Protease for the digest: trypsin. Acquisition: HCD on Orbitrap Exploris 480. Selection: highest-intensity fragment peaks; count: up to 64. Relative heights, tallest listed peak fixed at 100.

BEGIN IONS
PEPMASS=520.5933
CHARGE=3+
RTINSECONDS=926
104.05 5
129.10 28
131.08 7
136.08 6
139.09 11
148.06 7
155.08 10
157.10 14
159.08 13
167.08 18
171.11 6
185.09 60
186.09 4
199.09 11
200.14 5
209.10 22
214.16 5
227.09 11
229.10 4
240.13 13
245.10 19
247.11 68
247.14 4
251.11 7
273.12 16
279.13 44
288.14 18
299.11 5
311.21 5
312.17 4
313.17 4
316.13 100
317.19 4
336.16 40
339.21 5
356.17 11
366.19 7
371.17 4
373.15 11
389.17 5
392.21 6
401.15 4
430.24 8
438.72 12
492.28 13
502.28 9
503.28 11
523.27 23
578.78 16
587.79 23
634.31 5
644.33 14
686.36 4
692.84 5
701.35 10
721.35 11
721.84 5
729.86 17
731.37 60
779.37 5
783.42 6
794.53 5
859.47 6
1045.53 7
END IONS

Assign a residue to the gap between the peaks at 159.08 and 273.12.
Gap of 114.04 observed, consistent with residue mass 114.04 for asparagine (N).

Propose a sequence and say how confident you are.
TGNLEGEKPMWAAR
Estimated confidence: very strong
Other candidates: none

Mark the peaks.
104.05 immonium M
131.08 a2
159.08 b2
273.12 b3
317.19 y3
366.19 y6 2+
430.24 y7 2+
503.28 y4
523.27 y9 2+
578.78 y10-H2O 2+
587.79 y10 2+
634.31 y5
644.33 y11 2+
692.84 y12-NH3 2+
701.35 y12 2+
721.35 y13-NH3 2+
729.86 y13 2+
731.37 y6
859.47 y7
1045.53 y9